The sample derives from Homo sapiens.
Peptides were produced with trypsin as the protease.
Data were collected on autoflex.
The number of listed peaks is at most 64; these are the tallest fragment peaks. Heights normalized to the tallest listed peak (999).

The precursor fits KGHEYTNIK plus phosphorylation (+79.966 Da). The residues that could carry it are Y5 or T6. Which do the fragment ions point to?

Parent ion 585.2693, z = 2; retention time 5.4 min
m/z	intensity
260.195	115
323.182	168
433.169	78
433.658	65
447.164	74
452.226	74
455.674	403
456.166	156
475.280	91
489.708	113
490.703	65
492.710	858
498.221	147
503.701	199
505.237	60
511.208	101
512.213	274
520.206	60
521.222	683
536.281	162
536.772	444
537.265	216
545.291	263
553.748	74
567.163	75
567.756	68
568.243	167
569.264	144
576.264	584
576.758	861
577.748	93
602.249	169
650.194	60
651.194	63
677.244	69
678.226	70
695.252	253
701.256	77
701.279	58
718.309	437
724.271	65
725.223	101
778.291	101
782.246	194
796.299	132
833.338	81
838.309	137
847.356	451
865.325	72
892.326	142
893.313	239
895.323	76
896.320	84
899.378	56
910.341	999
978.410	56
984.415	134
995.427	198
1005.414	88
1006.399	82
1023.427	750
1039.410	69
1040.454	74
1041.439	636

The modification is placed on Y5, which gives KGHEY[Phospho]TNIK. y4 at 475.280 and b5 at 695.252 can be explained by Y5 but not by T6.

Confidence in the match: 99%
Ion assignments: 260.195 y2, 323.182 b3, 447.164 b7-NH3++, 452.226 b4, 455.674 b7++, 475.280 y4, 492.710 y7++, 503.701 b8-NH3++, 512.213 b8++, 521.222 y8++, 536.281 parent-H3PO4++, 576.264 parent-H2O++, 576.758 parent-NH3++, 677.244 b5-H2O, 678.226 b5-NH3, 695.252 b5, 701.279 y5-NH3, 718.309 y5, 778.291 b6-H2O, 796.299 b6, 847.356 y6, 892.326 b7-H2O, 893.313 b7-NH3, 910.341 b7, 984.415 y7, 995.427 a8, 1005.414 b8-H2O, 1006.399 b8-NH3, 1023.427 b8, 1041.439 y8